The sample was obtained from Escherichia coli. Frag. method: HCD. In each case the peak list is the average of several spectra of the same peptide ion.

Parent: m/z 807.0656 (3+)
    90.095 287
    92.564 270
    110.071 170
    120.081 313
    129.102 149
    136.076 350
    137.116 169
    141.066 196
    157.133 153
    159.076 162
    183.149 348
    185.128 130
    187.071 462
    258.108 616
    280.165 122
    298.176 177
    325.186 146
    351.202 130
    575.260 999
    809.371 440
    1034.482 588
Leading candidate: ADAINAPLSANSFLPQPHPGNCGK (confidence 60%); another sequence or form (confidence 40%)
Annotated peaks: 110.071 is imm(H), 120.081 is imm(F), 129.102 is y1-H2O, 157.133 is int(AI-CO), 159.076 is a2, 185.128 is int(AI), 187.071 is b2, 258.108 is b3, 280.165 is int(PLS-H2O), 298.176 is int(PLS), 575.260 is y6, 809.371 is y8, 1034.482 is y10